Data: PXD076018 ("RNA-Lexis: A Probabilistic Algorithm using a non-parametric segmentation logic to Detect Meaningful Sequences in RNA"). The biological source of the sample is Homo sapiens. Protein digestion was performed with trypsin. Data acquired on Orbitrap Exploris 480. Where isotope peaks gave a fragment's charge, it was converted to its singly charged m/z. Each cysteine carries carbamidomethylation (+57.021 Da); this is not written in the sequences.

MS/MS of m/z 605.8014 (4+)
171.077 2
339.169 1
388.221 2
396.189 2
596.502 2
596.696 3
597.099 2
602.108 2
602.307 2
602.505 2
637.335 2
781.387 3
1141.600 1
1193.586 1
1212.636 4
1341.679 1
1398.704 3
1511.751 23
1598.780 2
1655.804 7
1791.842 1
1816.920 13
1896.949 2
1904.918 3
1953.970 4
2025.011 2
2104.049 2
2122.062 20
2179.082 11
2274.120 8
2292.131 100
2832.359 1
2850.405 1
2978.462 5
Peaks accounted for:
y4	388.221
y12	1141.600
y13 +A	1212.636
y14 +E	1341.679
y15 +G	1398.704
y16 +P[+15.9949]	1511.751
y17 +S	1598.780
y18 +G	1655.804
y20 +P[+15.9949]K	1896.949
y21 +G	1953.970
y22 +A	2025.011
y23 +P	2122.062
y24 +G	2179.082
b5	396.189
b20	1791.842
y23-18	2104.049
internal-SPGP	339.169
Candidate: GSPGPAGP[+15.9949]KGSP[+15.9949]GEAGRP[+15.9949]GEAGLP[+15.9949]GAK 70%